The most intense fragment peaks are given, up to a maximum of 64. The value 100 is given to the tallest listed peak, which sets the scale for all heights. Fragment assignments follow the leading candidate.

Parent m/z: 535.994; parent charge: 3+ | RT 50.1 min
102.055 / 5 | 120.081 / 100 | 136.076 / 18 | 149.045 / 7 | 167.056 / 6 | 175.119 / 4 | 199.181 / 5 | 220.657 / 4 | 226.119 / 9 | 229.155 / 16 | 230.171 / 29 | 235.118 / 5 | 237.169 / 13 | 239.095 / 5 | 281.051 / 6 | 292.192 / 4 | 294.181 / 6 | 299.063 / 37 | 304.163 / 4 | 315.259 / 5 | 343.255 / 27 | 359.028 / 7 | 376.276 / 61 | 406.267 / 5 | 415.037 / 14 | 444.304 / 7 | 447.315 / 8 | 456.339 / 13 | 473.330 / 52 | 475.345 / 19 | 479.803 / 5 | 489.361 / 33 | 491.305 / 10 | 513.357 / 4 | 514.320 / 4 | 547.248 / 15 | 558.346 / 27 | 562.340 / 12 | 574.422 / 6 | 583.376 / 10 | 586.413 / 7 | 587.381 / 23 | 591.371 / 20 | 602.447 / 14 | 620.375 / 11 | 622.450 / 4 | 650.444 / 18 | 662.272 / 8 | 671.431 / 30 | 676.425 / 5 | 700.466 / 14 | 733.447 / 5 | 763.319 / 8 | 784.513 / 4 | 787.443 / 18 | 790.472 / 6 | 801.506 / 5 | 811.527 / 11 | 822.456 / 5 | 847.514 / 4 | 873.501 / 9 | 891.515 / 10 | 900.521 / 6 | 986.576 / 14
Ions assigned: y1 +K[TMT6plex] 376.276 | y2 +P 473.330 | y2++ 237.169 | y5 +SDF 822.456 | b1 +[TMT6plex]-L 343.255 | b3 +SQ 558.346 | b4 +I 671.431 | b5 +L 784.513 | b7 +SD 986.576 | a1 315.259 | F immonium 120.081 | whole tag 230.171
Peptide: [TMT6plex]-LSQILSDFPK[TMT6plex]
Assignment confidence: confident, 99%
Modified residues: a TMT 6/10/11-plex tag on the N-terminus and a TMT 6/10/11-plex tag on K10
Bond coverage: 7 of 9
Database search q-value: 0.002
Neutral mass: 1604.960 Da
Residues the ladder does not order: S2-Q3, S6-D7

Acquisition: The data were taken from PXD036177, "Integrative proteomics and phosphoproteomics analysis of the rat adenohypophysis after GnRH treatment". The sample was taken from Rattus norvegicus. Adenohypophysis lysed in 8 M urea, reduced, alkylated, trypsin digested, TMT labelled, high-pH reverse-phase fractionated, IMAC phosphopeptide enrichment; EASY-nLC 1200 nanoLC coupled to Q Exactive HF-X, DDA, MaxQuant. Sample details: material: adenohypophysis; multiplexed conditions: negative control and GnRH (gonadorelin) treated. Digested with trypsin. Ions fragmented via HCD.